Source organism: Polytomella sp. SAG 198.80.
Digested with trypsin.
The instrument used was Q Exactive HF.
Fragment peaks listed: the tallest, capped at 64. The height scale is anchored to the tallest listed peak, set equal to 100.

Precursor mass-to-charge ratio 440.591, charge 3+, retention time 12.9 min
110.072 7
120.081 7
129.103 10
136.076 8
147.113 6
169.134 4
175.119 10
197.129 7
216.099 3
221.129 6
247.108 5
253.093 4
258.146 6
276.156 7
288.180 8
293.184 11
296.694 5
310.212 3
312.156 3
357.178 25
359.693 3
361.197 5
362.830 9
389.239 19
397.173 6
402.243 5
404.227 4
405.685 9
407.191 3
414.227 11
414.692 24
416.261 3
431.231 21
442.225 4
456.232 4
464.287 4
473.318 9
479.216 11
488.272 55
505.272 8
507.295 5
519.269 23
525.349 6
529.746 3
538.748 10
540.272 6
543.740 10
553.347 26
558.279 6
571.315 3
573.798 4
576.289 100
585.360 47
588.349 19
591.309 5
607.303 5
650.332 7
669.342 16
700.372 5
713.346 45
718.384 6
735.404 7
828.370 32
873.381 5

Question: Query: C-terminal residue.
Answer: Lysine, i.e. K.

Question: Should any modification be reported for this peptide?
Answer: Negative.

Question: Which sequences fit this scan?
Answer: KKYSLDPVIEK
Estimated confidence: confident, 99%
Alternatives: nothing close

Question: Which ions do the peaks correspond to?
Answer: 147.113 = y1, 276.156 = y2, 389.239 = y3, 585.360 = y5, 293.184 = y5++, 129.103 = b2++, 507.295 = b4, 735.404 = b6, 258.146 = y2-H2O, 718.384 = b6-NH3, 359.693 = b6-NH3++, 136.076 = imm(Y)

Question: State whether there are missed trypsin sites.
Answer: Total missed: 2 (after K1 and K2).

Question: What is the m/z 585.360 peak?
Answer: The peak at m/z 585.360 is the ion y5, which here means the last 5 residues (PVIEK), charge 1+.

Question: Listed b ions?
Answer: b2, b4 and b6.